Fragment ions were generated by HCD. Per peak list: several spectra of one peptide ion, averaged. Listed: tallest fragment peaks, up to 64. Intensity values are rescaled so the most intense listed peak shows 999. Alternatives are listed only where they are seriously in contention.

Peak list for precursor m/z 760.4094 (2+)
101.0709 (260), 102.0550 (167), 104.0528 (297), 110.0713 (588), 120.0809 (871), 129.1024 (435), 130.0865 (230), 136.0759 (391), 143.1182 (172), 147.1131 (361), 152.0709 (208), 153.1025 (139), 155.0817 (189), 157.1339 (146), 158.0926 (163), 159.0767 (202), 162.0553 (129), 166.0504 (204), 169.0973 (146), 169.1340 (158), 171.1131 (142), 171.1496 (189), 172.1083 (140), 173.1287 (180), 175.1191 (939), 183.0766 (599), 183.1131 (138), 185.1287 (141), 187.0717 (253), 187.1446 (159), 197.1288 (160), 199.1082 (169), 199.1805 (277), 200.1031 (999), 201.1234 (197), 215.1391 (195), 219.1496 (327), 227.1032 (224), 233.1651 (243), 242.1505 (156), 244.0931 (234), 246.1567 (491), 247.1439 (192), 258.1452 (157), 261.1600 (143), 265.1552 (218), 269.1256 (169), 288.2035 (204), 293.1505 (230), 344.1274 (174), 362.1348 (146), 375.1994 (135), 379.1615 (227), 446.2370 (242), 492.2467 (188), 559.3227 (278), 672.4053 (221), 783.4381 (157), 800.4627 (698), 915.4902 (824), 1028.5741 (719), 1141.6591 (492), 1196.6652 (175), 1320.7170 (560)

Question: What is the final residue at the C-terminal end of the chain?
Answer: Arginine [R].

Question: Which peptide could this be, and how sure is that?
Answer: AQY(ox)LIDQLLAEAR
Conf.: almost certain
Runners-up: none close

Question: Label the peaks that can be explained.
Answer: 200.1031 is b_2+; 175.1191 is y_1+; 915.4902 is y_8+; 1028.5741 is y_9+; 800.4627 is y_7+; 183.0766 is b_2-NH3+; 1320.7170 is y_11+; 1141.6591 is y_10+; 246.1567 is y_2+; 136.0759 is immonium Y; 559.3227 is y_5+; 101.0709 is immonium Q; 446.2370 is y_4+; 244.0931 is DQ internal; 293.1505 is Y(ox)L internal; 379.1615 is b_3+; 672.4053 is y_6+; 265.1552 is Y(ox)L-CO internal; 492.2467 is b_4+; 102.0550 is immonium E; 158.0926 is y_1-NH3+; 783.4381 is y_7-NH3+; 242.1505 is QL internal; 157.1339 is LA-CO internal; 362.1348 is b_3-NH3+; 185.1287 is LA internal; 172.1083 is a_2+; 375.1994 is y_3+

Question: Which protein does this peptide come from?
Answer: Pyruvate dehydrogenase E1 component (aceE, P0AFG8), residues 33 to 45.